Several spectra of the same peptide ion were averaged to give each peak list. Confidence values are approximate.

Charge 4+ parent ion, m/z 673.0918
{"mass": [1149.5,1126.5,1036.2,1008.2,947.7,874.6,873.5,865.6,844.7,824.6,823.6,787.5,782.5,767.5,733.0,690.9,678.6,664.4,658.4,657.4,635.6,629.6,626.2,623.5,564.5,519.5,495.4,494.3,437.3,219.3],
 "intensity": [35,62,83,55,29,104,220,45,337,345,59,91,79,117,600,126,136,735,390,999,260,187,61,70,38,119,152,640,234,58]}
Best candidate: [+304.2054]-LTTFEDDEK[+304.2054]ESEYGYVR [very high, 99%]
Chemical formula: C105[13C]14H181N27[15N]2O41
Calculated monoisotopic mass: 2688.3380 Da
From protein: V-type proton ATPase catalytic subunit A (VHA-A, O23654)
Protein positions: 9-25
Taxon: Arabidopsis thaliana
Stretches of unproven order: L1-T2, E5-D7, E8-K9, S11-E12, Y15-R17
Assignments:
219.3,y3^2
437.3,y3
494.3,y4
495.4,y4 M+1
519.5,b2
657.4,y5
658.4,y5 M+1
690.9,y14^3
767.5,b4
782.5,y10^2
844.7,b9^2
873.5,y7
874.6,y7 M+1
1008.2,b12-H2O^2
1126.5,b7

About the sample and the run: Sample: Arabidopsis thaliana. Frag. method: CID. MS2 resolution: low (0.5 m/z tolerance).